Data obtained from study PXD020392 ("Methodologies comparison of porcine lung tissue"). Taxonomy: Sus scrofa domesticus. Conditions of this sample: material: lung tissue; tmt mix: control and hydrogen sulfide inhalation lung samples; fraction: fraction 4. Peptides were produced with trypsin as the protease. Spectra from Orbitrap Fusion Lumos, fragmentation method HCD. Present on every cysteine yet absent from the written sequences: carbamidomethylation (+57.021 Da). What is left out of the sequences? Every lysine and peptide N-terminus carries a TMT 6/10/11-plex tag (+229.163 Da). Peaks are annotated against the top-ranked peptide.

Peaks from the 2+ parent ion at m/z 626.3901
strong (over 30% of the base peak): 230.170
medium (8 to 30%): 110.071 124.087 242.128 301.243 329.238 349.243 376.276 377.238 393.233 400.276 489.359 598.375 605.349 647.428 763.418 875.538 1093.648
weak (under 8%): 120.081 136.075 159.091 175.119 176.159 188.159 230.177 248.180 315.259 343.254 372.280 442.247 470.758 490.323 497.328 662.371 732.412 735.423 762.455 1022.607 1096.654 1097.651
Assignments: 376.276 -> y1 | 489.359 -> y2 | 647.428 -> y4 | 762.455 -> y5 | 875.538 -> y6 | 377.238 -> b1 | 490.323 -> b2 | 605.349 -> b3 | 662.371 -> b4 | 763.418 -> b5 | 349.243 -> a1 | 735.423 -> a5 | 120.081 -> imm. F | 230.170 -> cleaved tag
Candidate peptides:
#1 FLDGTLK | 0.99
Elemental formula: C53[13C]8H100N10[15N]2O15
Precursor error: +1.3 ppm
Explained intensity: 53%
Backbone bonds with an ion: 6 of 6
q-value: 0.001